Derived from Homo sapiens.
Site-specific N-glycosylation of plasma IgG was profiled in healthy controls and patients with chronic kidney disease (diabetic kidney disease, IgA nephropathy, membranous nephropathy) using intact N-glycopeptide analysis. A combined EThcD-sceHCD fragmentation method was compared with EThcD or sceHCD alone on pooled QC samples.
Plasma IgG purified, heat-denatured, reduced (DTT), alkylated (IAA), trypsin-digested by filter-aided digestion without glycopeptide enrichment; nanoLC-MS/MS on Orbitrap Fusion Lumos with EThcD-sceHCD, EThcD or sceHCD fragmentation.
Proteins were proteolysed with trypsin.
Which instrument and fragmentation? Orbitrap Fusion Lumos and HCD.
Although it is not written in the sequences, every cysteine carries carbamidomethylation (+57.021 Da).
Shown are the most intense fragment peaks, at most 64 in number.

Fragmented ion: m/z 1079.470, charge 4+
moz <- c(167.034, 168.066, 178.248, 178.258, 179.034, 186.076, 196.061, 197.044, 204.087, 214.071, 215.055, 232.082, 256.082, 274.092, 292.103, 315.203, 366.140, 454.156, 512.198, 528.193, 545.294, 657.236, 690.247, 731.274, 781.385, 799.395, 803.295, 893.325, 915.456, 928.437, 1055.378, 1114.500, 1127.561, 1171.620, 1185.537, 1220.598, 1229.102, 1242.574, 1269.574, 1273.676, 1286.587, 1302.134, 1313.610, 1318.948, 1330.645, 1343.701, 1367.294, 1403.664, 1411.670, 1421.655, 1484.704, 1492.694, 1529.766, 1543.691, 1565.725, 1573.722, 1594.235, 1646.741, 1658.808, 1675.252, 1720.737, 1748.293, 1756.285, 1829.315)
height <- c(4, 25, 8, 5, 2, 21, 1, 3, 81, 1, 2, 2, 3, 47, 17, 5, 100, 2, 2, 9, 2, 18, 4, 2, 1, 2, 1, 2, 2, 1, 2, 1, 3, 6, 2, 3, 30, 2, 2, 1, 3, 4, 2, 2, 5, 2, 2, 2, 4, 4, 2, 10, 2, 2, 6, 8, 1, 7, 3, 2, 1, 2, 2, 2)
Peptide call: ADGTVNQIEGEATPVN(HexNAc4Hex5Fuc1NeuAc1)LTEPAK at M+1
Certainty: 0.90
Alternatives: none found
Mods: an N-glycan of composition HexNAc4Hex5Fuc1NeuAc1 on N16
Matched intensity: 80%
Cleavages seen: 7 of 21
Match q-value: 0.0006
Organism: Homo sapiens
Order not fixed by the main ion series: A1-I8, G10-E11, P14-L17, T18-E19, P20-K22
Peak annotations: 168.066 oxonium HexNAc-2H2O, 186.076 oxonium HexNAc-H2O, 204.087 oxonium HexNAc, 274.092 oxonium NeuAc-H2O, 292.103 oxonium NeuAc, 315.203 y3, 366.140 oxonium HexHexNAc, 512.198 oxonium HexHexNAcFuc, 528.193 oxonium Hex2HexNAc, 545.294 y5, 657.236 oxonium HexHexNAcNeuAc, 781.385 b8-H2O, 799.395 b8, 928.437 b9, 1114.500 b11, 1127.561 Y0++, 1185.537 b12, 1229.102 Y1++, 1286.587 b13, 1302.134 Y1+Fuc++, 1330.645 Y2++, 1403.664 Y2+Fuc++, 1411.670 Y3++, 1492.694 Y4++, 1573.722 Y5++